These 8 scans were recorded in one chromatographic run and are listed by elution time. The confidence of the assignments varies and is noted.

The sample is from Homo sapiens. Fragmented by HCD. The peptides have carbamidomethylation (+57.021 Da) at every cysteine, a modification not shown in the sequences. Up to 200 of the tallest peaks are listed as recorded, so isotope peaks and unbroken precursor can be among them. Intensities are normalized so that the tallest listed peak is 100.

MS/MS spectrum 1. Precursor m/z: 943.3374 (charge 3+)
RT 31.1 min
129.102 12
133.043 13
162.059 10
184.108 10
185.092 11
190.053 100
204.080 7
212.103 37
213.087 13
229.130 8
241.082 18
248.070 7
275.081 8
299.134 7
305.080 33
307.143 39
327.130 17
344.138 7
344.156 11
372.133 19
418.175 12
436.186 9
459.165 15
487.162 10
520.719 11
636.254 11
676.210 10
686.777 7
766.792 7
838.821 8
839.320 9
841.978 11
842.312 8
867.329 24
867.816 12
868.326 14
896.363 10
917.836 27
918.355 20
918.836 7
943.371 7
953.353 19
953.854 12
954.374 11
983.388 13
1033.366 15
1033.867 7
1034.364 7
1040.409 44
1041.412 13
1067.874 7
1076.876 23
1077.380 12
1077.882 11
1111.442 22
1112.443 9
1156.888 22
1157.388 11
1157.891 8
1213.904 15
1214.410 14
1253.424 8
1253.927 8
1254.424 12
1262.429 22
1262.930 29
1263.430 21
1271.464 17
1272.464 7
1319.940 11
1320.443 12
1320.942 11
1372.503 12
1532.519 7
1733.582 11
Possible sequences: {"(ac)-M(ox)DPNCSCAAGVSCTCAGSCKCKEC": "60%"}
Observed mass: 2826.990 Da
Explained peaks:
y3+	436.186
y22+++	841.978
b1+	190.053
b2+	305.080
b5+	676.210
y3-H2O+	418.175
b2-CH4SO+	241.082
a1+	162.059
DPN internal	327.130
PNC internal	372.133
PNCS internal	459.165
DPNC internal	487.162
immonium C(cam)	133.043
y22+++ iso1	842.312

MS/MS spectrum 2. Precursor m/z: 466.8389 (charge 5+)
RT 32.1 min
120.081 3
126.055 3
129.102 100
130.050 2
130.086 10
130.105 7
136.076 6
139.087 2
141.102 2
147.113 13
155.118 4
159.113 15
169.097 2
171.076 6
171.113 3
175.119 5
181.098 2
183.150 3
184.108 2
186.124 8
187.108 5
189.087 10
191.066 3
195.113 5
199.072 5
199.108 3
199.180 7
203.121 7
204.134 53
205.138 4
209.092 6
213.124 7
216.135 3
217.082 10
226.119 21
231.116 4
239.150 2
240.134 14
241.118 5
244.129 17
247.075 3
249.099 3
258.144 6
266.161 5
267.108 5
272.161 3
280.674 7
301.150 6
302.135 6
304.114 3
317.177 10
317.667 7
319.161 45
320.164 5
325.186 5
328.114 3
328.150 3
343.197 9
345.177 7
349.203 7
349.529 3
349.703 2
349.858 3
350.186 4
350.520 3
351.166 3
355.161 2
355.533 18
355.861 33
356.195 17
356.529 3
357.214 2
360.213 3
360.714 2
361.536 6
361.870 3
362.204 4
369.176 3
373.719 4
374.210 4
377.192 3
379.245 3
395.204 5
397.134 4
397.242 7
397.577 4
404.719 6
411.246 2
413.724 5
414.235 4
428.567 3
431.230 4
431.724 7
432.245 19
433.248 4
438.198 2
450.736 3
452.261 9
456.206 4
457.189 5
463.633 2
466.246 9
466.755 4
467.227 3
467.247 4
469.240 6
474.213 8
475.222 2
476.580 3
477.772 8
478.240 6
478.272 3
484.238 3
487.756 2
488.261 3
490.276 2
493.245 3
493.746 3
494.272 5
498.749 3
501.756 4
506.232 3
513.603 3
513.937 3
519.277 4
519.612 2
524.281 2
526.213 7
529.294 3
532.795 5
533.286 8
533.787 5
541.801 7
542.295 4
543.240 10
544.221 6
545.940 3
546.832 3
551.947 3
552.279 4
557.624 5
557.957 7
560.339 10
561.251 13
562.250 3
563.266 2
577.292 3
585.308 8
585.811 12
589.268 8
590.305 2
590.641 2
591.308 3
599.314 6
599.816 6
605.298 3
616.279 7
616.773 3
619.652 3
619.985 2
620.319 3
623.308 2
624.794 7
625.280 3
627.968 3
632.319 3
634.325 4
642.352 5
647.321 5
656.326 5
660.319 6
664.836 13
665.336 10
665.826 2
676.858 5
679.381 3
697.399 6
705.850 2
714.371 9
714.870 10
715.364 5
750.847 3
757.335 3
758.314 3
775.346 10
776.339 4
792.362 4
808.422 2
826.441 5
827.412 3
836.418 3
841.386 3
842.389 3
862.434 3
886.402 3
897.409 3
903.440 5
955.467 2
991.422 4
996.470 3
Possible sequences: {"KESESVDKVMDQKEHKLN(deam)GK": "99%"}
Modifications: deamidation on N18 | Molecular formula: C97H164N28O36S | Explained intensity: 58% | Bonds covered: 18 of 19 | Protein match: Heterogeneous nuclear ribonucleoprotein D0 (HNRNPD, Q14103) | Observed mass: 2329.158 Da
Explained peaks:
y1+	147.113
y2+	204.134
y3+	319.161
y4+	432.245
y5+	560.339
y5++	280.674
y6+	697.399
y6++	349.203
y7+	826.441
y7++	413.724
y8++	477.772
y9++	541.801
y9+++	361.536
y10++	599.314
y11++	664.836
y12++	714.371
y12+++	476.580
y13+++	519.277
y14+++	557.624
y16+++	619.652
b2+	258.144
b3+	345.177
b5+	561.251
b6+	660.319
b7+	775.346
b8+	903.440
b9++	501.756
b11++	624.794
y1-H2O+	129.102
y1-NH3+	130.086
y2-H2O+	186.124
y2-NH3+	187.108
y3-H2O+	301.150
y3-NH3+	302.135
y4-H2O+	414.235
y5-NH3++	272.161
y7-H2O++	404.719
y9-H2O++	532.795
y9-NH3++	533.286
y10-H2O++	590.305
y11-NH3++	656.326
y12-NH3++	705.850
y14-NH3++	827.412
b2-H2O+	240.134
b2-NH3+	241.118
b3-NH3+	328.150
b4-H2O+	456.206
b4-NH3+	457.189
b5-H2O+	543.240
b5-NH3+	544.221
b7-H2O+	757.335
b7-NH3+	758.314
b9-NH3++	493.245
b11-NH3++	616.279
ES-CO internal	189.087
ES-H2O internal	199.072
VM-CO internal	203.121
DK-CO internal	216.135
ES internal	217.082
VM internal	231.116
DK internal	244.129
MD internal	247.075
EH-H2O internal	249.099
HK internal	266.161
EH internal	267.108
SES internal	304.114
VDK internal	343.197
KLN(deam) internal	357.214
KEH-H2O internal	377.192
HKL internal	379.245
KEH internal	395.204
HKLN(deam) internal	494.272
y1-H2O+ iso1	130.105
y2+ iso1	205.138
y3+ iso1	320.164
y6++ iso1	349.703
y9+++ iso1	361.870
y9+++ iso2	362.204
y4+ iso1	433.248
y8++ iso1	478.272
b9-NH3++ iso1	493.746
y13+++ iso1	519.612
y9-NH3++ iso1	533.787
y14+++ iso1	557.957
b5+ iso1	562.250
y10++ iso1	599.816
y16+++ iso1	619.985
y16+++ iso2	620.319
y11++ iso1	665.336
y12++ iso1	714.870

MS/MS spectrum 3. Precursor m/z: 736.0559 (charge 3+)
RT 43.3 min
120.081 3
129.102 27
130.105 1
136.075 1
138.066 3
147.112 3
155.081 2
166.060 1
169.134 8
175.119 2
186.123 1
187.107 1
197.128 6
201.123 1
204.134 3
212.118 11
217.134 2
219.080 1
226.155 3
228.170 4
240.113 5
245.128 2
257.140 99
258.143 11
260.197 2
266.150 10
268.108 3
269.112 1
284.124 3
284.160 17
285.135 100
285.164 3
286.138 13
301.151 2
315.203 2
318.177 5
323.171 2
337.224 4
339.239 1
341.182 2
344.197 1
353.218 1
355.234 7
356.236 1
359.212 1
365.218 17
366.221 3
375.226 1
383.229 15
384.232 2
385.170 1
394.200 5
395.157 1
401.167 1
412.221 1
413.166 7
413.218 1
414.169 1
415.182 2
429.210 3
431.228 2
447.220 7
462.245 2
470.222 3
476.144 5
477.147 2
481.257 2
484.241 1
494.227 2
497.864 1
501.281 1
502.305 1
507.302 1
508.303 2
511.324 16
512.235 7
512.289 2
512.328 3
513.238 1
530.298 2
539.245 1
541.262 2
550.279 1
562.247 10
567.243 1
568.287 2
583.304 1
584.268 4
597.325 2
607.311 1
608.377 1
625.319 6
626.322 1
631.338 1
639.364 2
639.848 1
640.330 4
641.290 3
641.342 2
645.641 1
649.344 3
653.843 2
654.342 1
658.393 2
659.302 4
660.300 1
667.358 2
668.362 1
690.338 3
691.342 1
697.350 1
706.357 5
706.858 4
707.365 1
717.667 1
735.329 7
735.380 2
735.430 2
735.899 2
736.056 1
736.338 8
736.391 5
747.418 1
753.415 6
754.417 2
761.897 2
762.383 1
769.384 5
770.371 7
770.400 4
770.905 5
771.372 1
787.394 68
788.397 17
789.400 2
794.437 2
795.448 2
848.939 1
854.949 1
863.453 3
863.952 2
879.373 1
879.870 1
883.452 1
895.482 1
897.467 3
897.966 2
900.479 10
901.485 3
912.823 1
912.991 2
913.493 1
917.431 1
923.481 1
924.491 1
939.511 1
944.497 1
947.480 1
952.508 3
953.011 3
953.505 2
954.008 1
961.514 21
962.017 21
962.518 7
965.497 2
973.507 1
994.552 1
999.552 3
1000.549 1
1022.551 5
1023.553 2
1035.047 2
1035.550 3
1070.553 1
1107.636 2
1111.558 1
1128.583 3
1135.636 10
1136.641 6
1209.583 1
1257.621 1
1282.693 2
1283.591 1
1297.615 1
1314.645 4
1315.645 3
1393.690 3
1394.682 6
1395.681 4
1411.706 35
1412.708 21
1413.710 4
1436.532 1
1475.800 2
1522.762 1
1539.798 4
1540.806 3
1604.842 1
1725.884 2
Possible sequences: {"HFPVSVKPGEEVIPKDENGK": "99%"}
Modifications: none | Molecular formula: C99H156N26O31 | Explained intensity: 79% | Bonds covered: 19 of 19 | Observed mass: 2205.146 Da
Explained peaks:
y1+	147.112
y2+	204.134
y3+	318.177
y4+	447.220
y5+	562.247
y6+	690.338
y7+	787.394
y7++	394.200
y8+	900.479
y9+	999.552
y10+	1128.583
y11+	1257.621
y12+	1314.645
y13+	1411.706
y13++	706.357
y14+	1539.798
y14++	770.400
y16++	863.453
y17++	912.991
y18++	961.514
y18+++	641.342
y19++	1035.047
b2+	285.135
b4+	481.257
b5+	568.287
b6+	667.358
b7+	795.448
b12++	653.843
y1-H2O+	129.102
y2-H2O+	186.123
y2-NH3+	187.107
y3-NH3+	301.151
y4-H2O+	429.210
y7-H2O+	769.384
y7-NH3+	770.371
y8-NH3+	883.452
y10-NH3+	1111.558
y12-NH3+	1297.615
y13-H2O+	1393.690
y13-NH3+	1394.682
y13-H2O++	697.350
y14-NH3+	1522.762
y14-NH3++	761.897
y18-H2O++	952.508
b5-H2O+	550.279
b6-H2O+	649.344
a2+	257.140
a6+	639.364
precursor+++	736.056
PG internal	155.081
PV-CO internal	169.134
PV internal	197.128
FP-CO internal	217.134
KP internal	226.155
VK internal	228.170
FP internal	245.128
PVS-H2O internal	266.150
PGE internal	284.124
PVS internal	284.160
SVK internal	315.203
IPK internal	339.239
PKD internal	341.182
FPV internal	344.197
PVSV internal	383.229
KPGE internal	412.221
PGEE internal	413.166
GEEV internal	415.182
FPVS internal	431.228
PKDE internal	470.222
PVSVK internal	511.324
PGEEV internal	512.235
PKDEN internal	584.268
PVSVKP internal	608.377
PGEEVI internal	625.319
PKDENG internal	641.290
immonium F	120.081
y1-H2O+ iso1	130.105
a2+ iso1	258.143
PVS internal iso1	285.164
b2+ iso1	286.138
PVSV internal iso1	384.232
PGEE internal iso1	414.169
PVSVK internal iso1	512.328
PGEEV internal iso1	513.238
PGEEVI internal iso1	626.322
b12++ iso1	654.342
b6+ iso1	668.362
y6+ iso1	691.342
y13++ iso1	706.858
y13++ iso2	707.365
y14++ iso1	770.905
y7-NH3+ iso1	771.372
y7+ iso1	788.397
y7+ iso2	789.400
y16++ iso1	863.952
y8+ iso1	901.485
y17++ iso1	913.493
y18-H2O++ iso1	953.011
y18-H2O++ iso2	953.505
y18-H2O++ iso3	954.008
y18++ iso1	962.017
y18++ iso2	962.518
y9+ iso1	1000.549
y19++ iso1	1035.550
y12+ iso1	1315.645
y13-NH3+ iso1	1395.681
y13+ iso1	1412.708
y13+ iso2	1413.710
y14+ iso1	1540.806

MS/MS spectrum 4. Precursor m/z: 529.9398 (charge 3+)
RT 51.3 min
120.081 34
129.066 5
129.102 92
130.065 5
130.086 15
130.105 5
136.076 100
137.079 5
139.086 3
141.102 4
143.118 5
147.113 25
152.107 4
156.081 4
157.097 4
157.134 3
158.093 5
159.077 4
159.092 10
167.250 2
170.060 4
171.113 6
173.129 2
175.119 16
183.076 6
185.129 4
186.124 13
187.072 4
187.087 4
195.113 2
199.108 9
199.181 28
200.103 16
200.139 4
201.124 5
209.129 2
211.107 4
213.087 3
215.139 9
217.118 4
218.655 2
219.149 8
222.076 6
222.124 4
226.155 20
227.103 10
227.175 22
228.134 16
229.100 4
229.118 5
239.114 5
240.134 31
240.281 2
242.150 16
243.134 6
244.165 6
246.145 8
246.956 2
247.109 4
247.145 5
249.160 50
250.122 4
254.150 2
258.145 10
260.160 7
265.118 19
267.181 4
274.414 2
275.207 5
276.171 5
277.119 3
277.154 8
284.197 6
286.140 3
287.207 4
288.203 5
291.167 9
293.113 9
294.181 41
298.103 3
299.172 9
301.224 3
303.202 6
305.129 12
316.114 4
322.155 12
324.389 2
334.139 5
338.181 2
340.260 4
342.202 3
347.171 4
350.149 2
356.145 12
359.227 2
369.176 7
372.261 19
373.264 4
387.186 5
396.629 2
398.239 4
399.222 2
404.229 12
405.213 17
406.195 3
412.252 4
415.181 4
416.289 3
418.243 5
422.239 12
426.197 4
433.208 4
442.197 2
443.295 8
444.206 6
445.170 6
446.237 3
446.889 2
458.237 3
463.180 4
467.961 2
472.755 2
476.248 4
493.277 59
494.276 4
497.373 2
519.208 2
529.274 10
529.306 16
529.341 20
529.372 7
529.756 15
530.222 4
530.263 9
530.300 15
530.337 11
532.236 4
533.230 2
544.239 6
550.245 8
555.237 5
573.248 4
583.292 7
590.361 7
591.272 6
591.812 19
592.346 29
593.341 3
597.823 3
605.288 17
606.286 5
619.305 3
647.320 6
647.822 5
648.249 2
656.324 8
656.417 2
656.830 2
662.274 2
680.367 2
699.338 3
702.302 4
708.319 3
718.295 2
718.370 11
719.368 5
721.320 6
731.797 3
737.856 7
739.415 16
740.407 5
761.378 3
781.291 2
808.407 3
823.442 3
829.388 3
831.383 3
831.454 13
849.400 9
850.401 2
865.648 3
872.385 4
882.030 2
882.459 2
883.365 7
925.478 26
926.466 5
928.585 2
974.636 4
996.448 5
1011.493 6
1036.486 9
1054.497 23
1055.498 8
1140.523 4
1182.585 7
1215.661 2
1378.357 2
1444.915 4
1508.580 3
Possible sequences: {"LYEKEGEFVAQFK": "99%"}
Modifications: none | Molecular formula: C75H110N16O22 | Explained intensity: 40% | Bonds covered: 9 of 12 | Protein match: Proliferation-associated protein 2G4 (PA2G4, Q9UQ80) | Observed mass: 1586.798 Da
Explained peaks:
y1+	147.113
y2+	294.181
y3+	422.239
y4+	493.277
y4++	247.145
y5+	592.346
y6+	739.415
y8+	925.478
y10++	591.812
b2+	277.154
b3+	406.195
b7+	849.400
y1-H2O+	129.102
y1-NH3+	130.086
y2-H2O+	276.171
y3-H2O+	404.229
y3-NH3+	405.213
y4-NH3+	476.248
y10-NH3++	583.292
b7-H2O+	831.383
a2+	249.160
EGE-H2O internal	298.103
VAQ internal	299.172
EGE internal	316.114
GEF internal	334.139
AQF internal	347.171
EKE-H2O internal	369.176
EKE internal	387.186
GEFV internal	433.208
EKEG internal	444.206
FVAQ internal	446.237
EGEF internal	463.180
immonium F	120.081
immonium Y	136.076
y1-H2O+ iso1	130.105
immonium Y iso1	137.079
y4+ iso1	494.276
b7+ iso1	850.401

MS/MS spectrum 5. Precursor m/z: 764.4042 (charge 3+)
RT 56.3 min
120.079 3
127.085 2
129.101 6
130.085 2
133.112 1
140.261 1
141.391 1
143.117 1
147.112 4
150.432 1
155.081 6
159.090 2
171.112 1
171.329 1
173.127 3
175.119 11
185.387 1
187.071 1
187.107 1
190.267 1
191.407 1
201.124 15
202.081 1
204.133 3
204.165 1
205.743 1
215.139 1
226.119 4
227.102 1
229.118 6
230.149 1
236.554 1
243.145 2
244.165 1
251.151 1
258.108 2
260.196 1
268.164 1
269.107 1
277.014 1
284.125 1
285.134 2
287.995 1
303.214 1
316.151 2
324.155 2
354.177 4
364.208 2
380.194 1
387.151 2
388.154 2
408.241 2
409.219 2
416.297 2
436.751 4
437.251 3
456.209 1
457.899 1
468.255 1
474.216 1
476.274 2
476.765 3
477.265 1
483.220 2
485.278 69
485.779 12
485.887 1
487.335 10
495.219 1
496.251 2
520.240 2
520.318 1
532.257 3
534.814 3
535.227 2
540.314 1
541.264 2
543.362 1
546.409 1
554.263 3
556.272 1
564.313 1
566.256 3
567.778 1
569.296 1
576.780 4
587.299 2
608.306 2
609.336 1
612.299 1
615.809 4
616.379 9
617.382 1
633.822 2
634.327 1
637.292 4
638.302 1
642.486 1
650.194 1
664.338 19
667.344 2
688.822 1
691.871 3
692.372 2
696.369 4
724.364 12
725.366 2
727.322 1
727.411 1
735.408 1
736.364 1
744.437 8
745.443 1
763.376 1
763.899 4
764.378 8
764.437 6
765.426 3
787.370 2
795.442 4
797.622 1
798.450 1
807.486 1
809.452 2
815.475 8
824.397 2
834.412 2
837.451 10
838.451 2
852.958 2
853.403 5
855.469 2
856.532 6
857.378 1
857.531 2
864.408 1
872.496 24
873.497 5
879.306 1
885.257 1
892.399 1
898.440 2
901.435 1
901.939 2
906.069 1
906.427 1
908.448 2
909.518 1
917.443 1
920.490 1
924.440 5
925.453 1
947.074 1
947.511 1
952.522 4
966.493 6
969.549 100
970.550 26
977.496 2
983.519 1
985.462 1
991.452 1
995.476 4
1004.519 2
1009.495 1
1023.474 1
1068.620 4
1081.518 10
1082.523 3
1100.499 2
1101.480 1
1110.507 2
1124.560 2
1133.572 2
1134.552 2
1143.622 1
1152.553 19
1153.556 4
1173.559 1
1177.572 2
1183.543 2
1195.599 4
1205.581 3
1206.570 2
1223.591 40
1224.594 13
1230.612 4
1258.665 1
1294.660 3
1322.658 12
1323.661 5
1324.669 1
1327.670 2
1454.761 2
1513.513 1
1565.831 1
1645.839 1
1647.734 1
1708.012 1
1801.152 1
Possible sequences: {"DLSGTLHIEDAAVPGAQEALKR": "99%"}
Modifications: none | Molecular formula: C98H163N29O34 | Explained intensity: 70% | Bonds covered: 19 of 21 | Protein match: Haloacid dehalogenase-like hydrolase domain-containing protein 2 (HDHD2, Q9H0R4) | Observed mass: 2290.191 Da
Explained peaks:
y1+	175.119
y2+	303.214
y3+	416.297
y4+	487.335
y5+	616.379
y6+	744.437
y7+	815.475
y7++	408.241
y8+	872.496
y8++	436.751
y9+	969.549
y9++	485.278
y10+	1068.620
y10++	534.814
y14+	1454.761
y16++	852.958
b2+	229.118
b3+	316.151
b5+	474.216
b6+	587.299
b7+	724.364
b8+	837.451
b9+	966.493
b10+	1081.518
b10++	541.264
b11+	1152.553
b11++	576.780
b12+	1223.591
b12++	612.299
b13+	1322.658
y6-NH3+	727.411
y6-NH3++	364.208
y7-NH3+	798.450
y8-NH3+	855.469
y9-NH3+	952.522
y9-H2O++	476.274
y9-NH3++	476.765
b5-H2O+	456.209
b6-H2O+	569.296
b10-H2O++	532.257
b11-H2O+	1134.552
b11-H2O++	567.778
b12-H2O+	1205.581
a2+	201.124
a7+	696.369
a8+	809.452
a11+	1124.560
a12+	1195.599
a13+	1294.660
PG-CO internal	127.085
AV-CO internal	143.117
PG internal	155.081
AV internal	171.112
DA internal	187.071
TL internal	215.139
PGA internal	226.119
LH internal	251.151
QE internal	258.108
AVP internal	268.164
PGAQ internal	354.177
HIE internal	380.194
EDAA internal	387.151
GTLH internal	409.219
PGAQE internal	483.220
HIED internal	495.219
y8++ iso1	437.251
y9-NH3++ iso1	477.265
y9++ iso1	485.779
y5+ iso1	617.382
b7+ iso1	725.366
y6+ iso1	745.443
b8+ iso1	838.451
y8+ iso1	873.497
y9+ iso1	970.550
b10+ iso1	1082.523
b11+ iso1	1153.556
b12+ iso1	1224.594
b13+ iso1	1323.661
b13+ iso2	1324.669

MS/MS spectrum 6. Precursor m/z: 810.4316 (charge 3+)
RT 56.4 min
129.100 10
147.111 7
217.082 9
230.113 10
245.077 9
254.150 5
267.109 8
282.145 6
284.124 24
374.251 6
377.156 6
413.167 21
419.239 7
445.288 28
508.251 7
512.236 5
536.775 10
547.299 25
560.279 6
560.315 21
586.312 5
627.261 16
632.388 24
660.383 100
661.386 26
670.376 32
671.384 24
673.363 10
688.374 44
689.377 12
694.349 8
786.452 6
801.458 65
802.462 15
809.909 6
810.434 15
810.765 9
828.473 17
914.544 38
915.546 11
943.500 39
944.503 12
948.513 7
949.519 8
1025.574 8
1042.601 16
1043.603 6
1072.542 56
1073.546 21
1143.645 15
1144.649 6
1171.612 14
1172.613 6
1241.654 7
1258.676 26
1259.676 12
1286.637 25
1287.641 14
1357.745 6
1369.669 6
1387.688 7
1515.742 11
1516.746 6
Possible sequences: {"RYVQLPADEVDTQLLQDAARK": "99%"}
Modifications: none | Molecular formula: C105H173N31O35 | Explained intensity: 87% | Bonds covered: 16 of 20 | Protein match: U6 snRNA-associated Sm-like protein LSm2 (LSM2, Q9Y333) | Observed mass: 2428.273 Da
Explained peaks:
y1+	147.111
y3+	374.251
y4+	445.288
y5+	560.315
y6+	688.374
y7+	801.458
y8+	914.544
y9+	1042.601
y10+	1143.645
y11+	1258.676
y12+	1357.745
b3+	419.239
b4+	547.299
b5+	660.383
b7+	828.473
b8+	943.500
b9+	1072.542
b9++	536.775
b10+	1171.612
b10++	586.312
b11+	1286.637
b12+	1387.688
b12++	694.349
b13+	1515.742
y9-NH3+	1025.574
y11-NH3+	1241.654
b12-H2O+	1369.669
a5+	632.388
precursor+++	810.434
DT internal	217.082
TQ internal	230.113
DE internal	245.077
PAD internal	284.124
PADE internal	413.167
PADEV internal	512.236
PADEVD internal	627.261
b5+ iso1	661.386
y6+ iso1	689.377
y7+ iso1	802.462
precursor+++ iso1	810.765
y8+ iso1	915.546
b8+ iso1	944.503
y9+ iso1	1043.603
b9+ iso1	1073.546
y10+ iso1	1144.649
b10+ iso1	1172.613
y11+ iso1	1259.676
b11+ iso1	1287.641
b13+ iso1	1516.746

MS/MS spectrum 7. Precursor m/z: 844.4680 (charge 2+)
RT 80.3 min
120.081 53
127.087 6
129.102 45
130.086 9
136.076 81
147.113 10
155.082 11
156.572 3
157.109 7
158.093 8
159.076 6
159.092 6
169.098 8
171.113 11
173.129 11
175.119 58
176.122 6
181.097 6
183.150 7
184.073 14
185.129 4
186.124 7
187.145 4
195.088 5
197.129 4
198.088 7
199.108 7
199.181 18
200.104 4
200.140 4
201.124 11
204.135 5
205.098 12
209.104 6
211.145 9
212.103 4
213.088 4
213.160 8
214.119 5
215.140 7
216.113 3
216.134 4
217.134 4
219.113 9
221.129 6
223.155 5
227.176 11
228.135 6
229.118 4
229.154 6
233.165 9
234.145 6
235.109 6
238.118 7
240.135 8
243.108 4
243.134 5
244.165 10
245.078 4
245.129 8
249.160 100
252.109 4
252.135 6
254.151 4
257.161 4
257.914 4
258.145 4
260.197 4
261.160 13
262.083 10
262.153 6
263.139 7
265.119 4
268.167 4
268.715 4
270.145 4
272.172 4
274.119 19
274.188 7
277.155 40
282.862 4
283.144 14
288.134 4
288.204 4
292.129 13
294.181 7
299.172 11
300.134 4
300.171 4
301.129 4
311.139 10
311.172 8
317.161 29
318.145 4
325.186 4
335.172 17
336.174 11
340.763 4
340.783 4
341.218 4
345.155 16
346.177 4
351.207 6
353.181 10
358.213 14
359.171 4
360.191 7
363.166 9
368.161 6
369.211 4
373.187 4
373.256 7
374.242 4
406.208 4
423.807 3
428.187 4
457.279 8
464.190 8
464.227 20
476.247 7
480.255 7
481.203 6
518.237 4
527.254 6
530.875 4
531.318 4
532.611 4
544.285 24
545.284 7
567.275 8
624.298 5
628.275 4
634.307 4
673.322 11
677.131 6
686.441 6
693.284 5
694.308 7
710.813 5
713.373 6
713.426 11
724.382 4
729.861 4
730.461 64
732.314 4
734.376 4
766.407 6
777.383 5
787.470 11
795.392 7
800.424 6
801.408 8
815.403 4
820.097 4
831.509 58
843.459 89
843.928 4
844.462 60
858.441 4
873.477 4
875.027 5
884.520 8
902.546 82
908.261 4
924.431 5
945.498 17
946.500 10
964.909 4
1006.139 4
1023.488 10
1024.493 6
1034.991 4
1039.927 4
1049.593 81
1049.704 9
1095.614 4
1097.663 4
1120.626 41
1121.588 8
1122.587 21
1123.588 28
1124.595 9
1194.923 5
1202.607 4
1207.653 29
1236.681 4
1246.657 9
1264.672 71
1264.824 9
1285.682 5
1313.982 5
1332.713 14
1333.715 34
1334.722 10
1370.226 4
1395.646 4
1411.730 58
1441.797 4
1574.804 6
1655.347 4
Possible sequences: {"LYFGSAFATPFLVVR": "99%"}
Modifications: none | Molecular formula: C84H122N18O19 | Explained intensity: 31% | Bonds covered: 7 of 14 | Protein match: Cytochrome c oxidase subunit 7C, mitochondrial (COX7C, P15954) | Observed mass: 1686.921 Da
Explained peaks:
y1+	175.119
y2+	274.188
y3+	373.256
y6+	730.461
y7+	831.509
y8+	902.546
b2+	277.155
y1-H2O+	157.109
y1-NH3+	158.093
y2-NH3+	257.161
b3-H2O+	406.208
a2+	249.160
precursor++	844.462
ATP-H2O internal	252.135
ATP internal	270.145
FGS-H2O internal	274.119
FGS internal	292.129
TPF internal	346.177
PFL internal	358.213
FGSA internal	363.166
YFG internal	368.161
PFLV internal	457.279
immonium F	120.081
immonium Y	136.076
y1+ iso1	176.122

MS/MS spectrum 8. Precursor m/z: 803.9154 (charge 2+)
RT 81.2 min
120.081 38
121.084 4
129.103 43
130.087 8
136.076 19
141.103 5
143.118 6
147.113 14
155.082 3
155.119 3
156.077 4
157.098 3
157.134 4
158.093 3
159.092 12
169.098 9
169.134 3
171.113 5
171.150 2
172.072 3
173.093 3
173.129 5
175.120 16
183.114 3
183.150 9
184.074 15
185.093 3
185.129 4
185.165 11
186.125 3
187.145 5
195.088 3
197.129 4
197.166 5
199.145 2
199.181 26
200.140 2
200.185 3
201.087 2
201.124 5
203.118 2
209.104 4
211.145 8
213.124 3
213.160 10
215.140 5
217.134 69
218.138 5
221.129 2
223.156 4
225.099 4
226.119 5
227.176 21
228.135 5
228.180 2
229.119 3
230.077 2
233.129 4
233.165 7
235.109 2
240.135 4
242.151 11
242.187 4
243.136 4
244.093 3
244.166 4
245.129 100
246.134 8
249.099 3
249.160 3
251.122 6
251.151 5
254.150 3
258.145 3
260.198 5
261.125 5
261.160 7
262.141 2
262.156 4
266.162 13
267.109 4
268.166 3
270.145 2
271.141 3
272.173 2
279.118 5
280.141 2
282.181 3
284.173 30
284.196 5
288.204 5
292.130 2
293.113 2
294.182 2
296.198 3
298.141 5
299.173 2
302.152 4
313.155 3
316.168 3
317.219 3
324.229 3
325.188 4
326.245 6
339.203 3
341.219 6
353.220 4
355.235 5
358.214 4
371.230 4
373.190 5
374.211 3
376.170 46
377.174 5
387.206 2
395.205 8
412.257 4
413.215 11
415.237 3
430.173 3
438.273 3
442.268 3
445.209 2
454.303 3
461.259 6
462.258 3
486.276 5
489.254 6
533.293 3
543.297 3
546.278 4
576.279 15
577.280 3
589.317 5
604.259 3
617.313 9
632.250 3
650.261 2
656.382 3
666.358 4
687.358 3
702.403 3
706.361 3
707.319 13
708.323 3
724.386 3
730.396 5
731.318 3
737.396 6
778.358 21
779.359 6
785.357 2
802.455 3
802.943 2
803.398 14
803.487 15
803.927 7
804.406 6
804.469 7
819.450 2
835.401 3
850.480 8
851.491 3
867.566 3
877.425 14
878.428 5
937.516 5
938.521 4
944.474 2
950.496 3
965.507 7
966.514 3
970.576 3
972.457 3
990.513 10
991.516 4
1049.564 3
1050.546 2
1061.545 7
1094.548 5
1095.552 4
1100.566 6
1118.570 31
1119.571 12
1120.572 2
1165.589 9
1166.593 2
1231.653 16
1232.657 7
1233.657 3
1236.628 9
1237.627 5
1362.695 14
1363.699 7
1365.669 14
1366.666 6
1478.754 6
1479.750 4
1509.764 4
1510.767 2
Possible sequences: {"PFMLGALVAMYEHK": "90%"}
Modifications: none | Molecular formula: C75H115N17O18S2 | Explained intensity: 56% | Bonds covered: 13 of 13 | Protein match: Glucose-6-phosphate isomerase (GPI, P06744) | Observed mass: 1605.816 Da
Explained peaks:
y1+	147.113
y2+	284.173
y3+	413.215
y4+	576.279
y5+	707.319
y6+	778.358
y7+	877.425
y8+	990.513
y9+	1061.545
y10+	1118.570
y11+	1231.653
y12+	1362.695
y13+	1509.764
b2+	245.129
b3+	376.170
b4+	489.254
b5+	546.278
b6+	617.313
b7+	730.396
y1-H2O+	129.103
y1-NH3+	130.087
y2-H2O+	266.162
y3-H2O+	395.205
y10-H2O+	1100.566
a2+	217.134
a4+	461.259
a6+	589.317
a7+	702.403
LG-CO internal	143.118
AL-CO internal	157.134
LG internal	171.113
AL internal	185.129
LV-CO internal	185.165
LV internal	213.160
LGA internal	242.151
EH-H2O internal	249.099
FM-CO internal	251.122
EH internal	267.109
FM internal	279.118
ALV internal	284.196
YE internal	293.113
MLG internal	302.152
GALV internal	341.219
LGAL internal	355.235
MLGA internal	373.190
LVAM internal	415.237
YEH internal	430.173
immonium F	120.081
immonium Y	136.076
immonium F iso1	121.084
a2+ iso1	218.138
b2+ iso1	246.134
b3+ iso1	377.174
a4+ iso1	462.258
y4+ iso1	577.280
y5+ iso1	708.323
y6+ iso1	779.359
y7+ iso1	878.428
y8+ iso1	991.516
y10+ iso1	1119.571
y10+ iso2	1120.572
y11+ iso1	1232.657
y11+ iso2	1233.657
y12+ iso1	1363.699
y13+ iso1	1510.767